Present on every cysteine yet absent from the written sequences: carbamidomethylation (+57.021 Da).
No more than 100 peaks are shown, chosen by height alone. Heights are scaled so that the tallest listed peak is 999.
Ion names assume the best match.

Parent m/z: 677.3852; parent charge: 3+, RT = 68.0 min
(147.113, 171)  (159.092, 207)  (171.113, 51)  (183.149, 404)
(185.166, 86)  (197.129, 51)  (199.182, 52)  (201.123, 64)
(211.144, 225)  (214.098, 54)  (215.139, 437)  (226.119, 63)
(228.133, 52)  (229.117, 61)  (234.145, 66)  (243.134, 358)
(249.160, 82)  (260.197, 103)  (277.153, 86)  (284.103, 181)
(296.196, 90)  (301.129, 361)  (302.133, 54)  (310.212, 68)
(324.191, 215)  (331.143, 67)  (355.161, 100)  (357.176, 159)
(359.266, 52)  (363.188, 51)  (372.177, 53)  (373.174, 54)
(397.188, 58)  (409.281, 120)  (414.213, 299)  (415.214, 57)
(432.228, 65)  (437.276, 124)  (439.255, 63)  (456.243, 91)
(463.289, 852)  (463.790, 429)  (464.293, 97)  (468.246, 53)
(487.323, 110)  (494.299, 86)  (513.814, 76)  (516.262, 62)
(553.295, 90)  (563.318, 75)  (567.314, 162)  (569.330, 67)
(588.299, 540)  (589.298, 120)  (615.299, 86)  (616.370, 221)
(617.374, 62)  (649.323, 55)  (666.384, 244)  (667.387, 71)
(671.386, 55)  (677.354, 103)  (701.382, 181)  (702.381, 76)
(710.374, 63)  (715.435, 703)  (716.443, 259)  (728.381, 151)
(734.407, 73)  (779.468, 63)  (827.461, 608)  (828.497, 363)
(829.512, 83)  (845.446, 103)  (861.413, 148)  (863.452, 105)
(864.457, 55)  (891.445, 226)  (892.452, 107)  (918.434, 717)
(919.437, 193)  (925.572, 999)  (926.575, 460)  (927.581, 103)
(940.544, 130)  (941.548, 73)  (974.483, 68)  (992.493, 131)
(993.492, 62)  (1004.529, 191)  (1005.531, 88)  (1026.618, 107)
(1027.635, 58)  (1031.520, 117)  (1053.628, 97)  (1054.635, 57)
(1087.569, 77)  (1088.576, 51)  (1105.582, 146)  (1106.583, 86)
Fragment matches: 147.113 (y1 +K); 260.197 (y2 +I); 359.266 (y3 +V); 487.323 (y4 +Q); 616.370 (y5 +E); 715.435 (y6 +V); 925.572 (y8 +PI); 463.289 (y8(2+)); 1026.618 (y9 +T); 513.814 (y9(2+)); 243.134 (b2 +LE); 372.177 (b3 +E); 615.299 (b5 +DK); 728.381 (b6 +L); 891.445 (b7 +Y); 1004.529 (b8 +L); 1105.582 (b9 +T); 553.295 (b9(2+)); 710.374 (b6-H2O); 1087.569 (b9-H2O); 215.139 (a2); 863.452 (a7); 671.386 (parent-H2O(3+)); 310.212 (int(PIV)); 355.161 (int(EDK-H2O)); 357.176 (int(VEQ)); 373.174 (int(EDK)); 439.255 (int(PIVE)); 456.243 (int(VEQV)); 567.314 (int(PIVEQ)); 666.384 (int(PIVEQV)); 463.790 (y8(2+) isotope); 464.293 (y8(2+) 2nd isotope); 617.374 (y5 isotope); 667.387 (int(PIVEQV) isotope); 716.443 (y6 isotope); 864.457 (a7 isotope); 892.452 (b7 isotope); 926.575 (y8 isotope); 927.581 (y8 2nd isotope); 1005.531 (b8 isotope); 1088.576 (b9-H2O isotope); 1106.583 (b9 isotope)
Call: LEEDKLYLTPIVEQVIK (confidence 0.99)
Chemical formula: C94H156N20O29
Calculated mass: 2029.1347 Da
Backbone bonds with an ion: 13 of 16
Source protein: Cytochrome b-c1 complex subunit 7 (PSYICH_LOCUS14193, A0A9P0GG24)
Protein positions: 82-98
Species: Psylliodes chrysocephalus
Measured neutral mass: 2029.134 Da
Order not shown by the fragments: L1-E2, D4-K5, P10-I11
Probably mixed in: WNLLPNIDLQK (2+, m/z 677.38): 301.129 (b2); 414.213 (b3); 827.461 (y7); 940.544 (y8); 1053.628 (y9)

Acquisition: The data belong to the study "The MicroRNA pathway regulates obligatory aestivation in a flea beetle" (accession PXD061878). The material is from Psylliodes chrysocephalus. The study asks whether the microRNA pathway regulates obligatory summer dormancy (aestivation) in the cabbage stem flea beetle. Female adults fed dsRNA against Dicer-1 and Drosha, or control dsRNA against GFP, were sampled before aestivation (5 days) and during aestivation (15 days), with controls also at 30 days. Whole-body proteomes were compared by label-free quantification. Experimental condition: material: whole body, adult females (pool of 4). Peptides were produced with trypsin as the protease. Spectra from Q Exactive, fragmentation method HCD.